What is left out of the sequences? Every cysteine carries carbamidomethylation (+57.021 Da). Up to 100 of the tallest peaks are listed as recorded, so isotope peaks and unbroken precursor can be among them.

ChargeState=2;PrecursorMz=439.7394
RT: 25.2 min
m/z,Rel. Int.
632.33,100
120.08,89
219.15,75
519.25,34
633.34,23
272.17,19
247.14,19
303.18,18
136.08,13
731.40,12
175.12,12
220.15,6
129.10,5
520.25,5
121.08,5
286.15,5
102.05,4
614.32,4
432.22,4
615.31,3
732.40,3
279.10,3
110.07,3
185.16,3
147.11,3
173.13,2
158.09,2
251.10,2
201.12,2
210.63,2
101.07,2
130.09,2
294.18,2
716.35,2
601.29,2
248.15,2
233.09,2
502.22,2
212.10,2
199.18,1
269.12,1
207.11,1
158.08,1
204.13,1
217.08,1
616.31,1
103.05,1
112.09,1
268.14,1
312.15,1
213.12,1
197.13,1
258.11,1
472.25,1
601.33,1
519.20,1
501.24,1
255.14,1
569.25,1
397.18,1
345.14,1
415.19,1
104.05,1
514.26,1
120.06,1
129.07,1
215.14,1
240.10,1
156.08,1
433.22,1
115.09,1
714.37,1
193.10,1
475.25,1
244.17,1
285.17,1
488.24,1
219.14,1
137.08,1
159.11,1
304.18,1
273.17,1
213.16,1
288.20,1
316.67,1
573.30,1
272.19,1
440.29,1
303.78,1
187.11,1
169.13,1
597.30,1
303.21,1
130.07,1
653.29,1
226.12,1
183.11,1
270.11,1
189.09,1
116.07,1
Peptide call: FVLSEQR, very high
Molecular formula: C39H63N11O12
Explained intensity: 82%
Measured neutral mass: 877.464 Da
Order taken from the database: none
Fragment annotation: 101.07 = immonium Q, 102.05 = immonium E, 112.09 = immonium R-17, 120.08 = immonium F, 121.08 = immonium F isotope, 158.09 = y1-17, 173.13 = int(LS-28), 175.12 = y1, 183.11 = int(LS-18), 185.16 = int(VL-28), 189.09 = int(SE-28), 201.12 = int(LS), 213.16 = int(VL), 217.08 = int(SE), 219.15 = a2, 220.15 = a2 isotope, 240.10 = int(EQ-18), 247.14 = b2, 248.15 = b2 isotope, 258.11 = int(EQ), 285.17 = y2-18, 286.15 = y2-17, 303.18 = y2, 304.18 = y2 isotope, 316.67 = y5^2+, 345.14 = int(SEQ), 415.19 = y3-17, 432.22 = y3, 433.22 = y3 isotope, 501.24 = y4-18, 502.22 = y4-17, 519.25 = y4, 520.25 = y4 isotope, 614.32 = y5-18, 615.31 = y5-17, 616.31 = y5-17 isotope, 632.33 = y5, 633.34 = y5 isotope, 714.37 = y6-17, 731.40 = y6, 732.40 = y6 isotope

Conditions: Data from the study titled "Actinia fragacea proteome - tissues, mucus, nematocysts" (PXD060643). This sample is of Actinia fragacea origin. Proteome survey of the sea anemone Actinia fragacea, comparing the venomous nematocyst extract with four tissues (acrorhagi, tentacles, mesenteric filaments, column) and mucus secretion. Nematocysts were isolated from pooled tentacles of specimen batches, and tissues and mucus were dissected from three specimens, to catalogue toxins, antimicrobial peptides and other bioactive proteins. Conditions of this sample: extract: SDT buffer protein extract, trypsin digest. The protein sample was treated with trypsin for digestion. Spectra were acquired by HCD fragmentation; the instrument was Q Exactive HF.